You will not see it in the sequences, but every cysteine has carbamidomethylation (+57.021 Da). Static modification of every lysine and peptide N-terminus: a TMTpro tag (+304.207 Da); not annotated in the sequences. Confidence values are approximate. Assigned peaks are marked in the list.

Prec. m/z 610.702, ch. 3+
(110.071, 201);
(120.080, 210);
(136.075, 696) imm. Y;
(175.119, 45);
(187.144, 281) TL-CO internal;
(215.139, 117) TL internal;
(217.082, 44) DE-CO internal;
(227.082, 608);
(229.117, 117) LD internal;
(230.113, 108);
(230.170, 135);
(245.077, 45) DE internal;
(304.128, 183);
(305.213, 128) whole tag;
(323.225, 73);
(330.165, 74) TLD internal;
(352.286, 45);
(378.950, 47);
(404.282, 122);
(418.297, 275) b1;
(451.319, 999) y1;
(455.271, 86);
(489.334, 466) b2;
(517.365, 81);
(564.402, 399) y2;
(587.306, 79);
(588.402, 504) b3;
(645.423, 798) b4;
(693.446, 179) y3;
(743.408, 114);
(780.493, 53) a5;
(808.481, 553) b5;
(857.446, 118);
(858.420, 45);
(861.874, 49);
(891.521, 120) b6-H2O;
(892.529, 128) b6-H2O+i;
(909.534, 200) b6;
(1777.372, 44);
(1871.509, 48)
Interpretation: LAVGYTLDELK (high)
Mods: only the fixed ones | Formula: C72[13C]14H142N14[15N]4O24 | Calculated monoisotopic mass: 1829.0795 Da | Matched intensity: 72% | Cleavages seen: 9 of 10 | Measured neutral mass: 1829.084 Da | Residues the ladder does not order: L7-D8

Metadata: For digestion, trypsin was used. The mass spectrometer used for acquisition was Orbitrap Exploris 480. Peaks come from MaxQuant's processed lists, in which most multiply charged fragments are given as 1+.